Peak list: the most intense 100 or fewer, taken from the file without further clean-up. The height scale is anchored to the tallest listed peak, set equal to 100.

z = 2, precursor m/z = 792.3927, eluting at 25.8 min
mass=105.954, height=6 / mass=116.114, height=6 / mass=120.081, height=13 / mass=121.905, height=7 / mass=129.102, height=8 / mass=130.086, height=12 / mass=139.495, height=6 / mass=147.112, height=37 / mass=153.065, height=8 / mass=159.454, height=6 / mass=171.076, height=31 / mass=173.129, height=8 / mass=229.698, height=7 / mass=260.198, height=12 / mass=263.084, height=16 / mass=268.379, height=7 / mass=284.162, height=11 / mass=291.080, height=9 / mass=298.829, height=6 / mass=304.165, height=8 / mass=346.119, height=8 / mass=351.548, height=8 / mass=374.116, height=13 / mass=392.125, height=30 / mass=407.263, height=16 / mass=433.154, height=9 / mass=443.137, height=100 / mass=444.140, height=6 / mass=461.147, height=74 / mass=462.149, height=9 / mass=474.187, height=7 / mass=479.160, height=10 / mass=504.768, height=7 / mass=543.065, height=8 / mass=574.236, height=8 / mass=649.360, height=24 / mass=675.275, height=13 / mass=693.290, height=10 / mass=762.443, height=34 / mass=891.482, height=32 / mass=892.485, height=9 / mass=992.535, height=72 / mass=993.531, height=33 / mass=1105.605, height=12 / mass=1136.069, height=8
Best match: C(+39.99)FTSLTELNQFIK (prob. 75%); something else (prob. 25%)
Peak assignments: {"120.08": "imm. F", "129.10": "y1-H2O", "130.09": "y1-NH3", "147.11": "y1", "260.20": "y2", "263.08": "a2", "291.08": "b2", "374.12": "b3-H2O", "392.13": "b3", "407.26": "y3", "461.15": "b4-H2O", "462.15": "b4-H2O isotope", "479.16": "b4", "574.24": "b5-H2O", "649.36": "y5", "675.28": "b6-H2O", "693.29": "b6", "762.44": "y6", "891.48": "y7", "892.49": "y7 isotope", "992.54": "y8", "993.53": "y8 isotope", "1105.61": "y9"}

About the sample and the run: The study covers Dictyostelium discoideum and Salmonella enterica subsp. enterica serovar Typhimurium str. 14028S. The sample: fraction: gel slice 2. enzyme=trypsin. Spectra were acquired by HCD fragmentation; the instrument was Q Exactive.